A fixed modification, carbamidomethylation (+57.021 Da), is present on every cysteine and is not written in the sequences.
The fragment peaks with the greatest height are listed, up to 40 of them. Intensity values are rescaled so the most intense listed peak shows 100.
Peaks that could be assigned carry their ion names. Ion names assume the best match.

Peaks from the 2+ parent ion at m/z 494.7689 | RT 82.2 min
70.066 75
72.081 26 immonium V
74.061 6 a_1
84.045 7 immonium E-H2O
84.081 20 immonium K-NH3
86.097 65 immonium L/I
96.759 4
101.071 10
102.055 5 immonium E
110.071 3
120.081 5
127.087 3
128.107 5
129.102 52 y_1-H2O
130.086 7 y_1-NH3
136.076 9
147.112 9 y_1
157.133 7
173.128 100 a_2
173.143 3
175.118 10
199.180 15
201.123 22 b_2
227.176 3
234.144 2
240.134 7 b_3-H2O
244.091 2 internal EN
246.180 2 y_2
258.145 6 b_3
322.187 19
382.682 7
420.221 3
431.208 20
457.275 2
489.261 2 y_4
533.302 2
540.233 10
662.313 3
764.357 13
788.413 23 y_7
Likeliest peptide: TVGLENEVK, near certain, 99%
Elemental formula: C42H73N11O16
Observed mass: 987.523 Da
Residues the ladder does not order: T1-V2, L4-E5, N6-E7

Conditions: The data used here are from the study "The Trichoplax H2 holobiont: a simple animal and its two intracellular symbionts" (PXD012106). organism=Trichoplax sp. H2. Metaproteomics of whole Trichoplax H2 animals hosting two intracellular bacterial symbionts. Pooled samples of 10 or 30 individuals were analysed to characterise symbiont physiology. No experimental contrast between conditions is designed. Sample conditions: material: whole animals. The digest was prepared with trypsin. For these measurements the instrument was Q Exactive and fragmentation was done by HCD.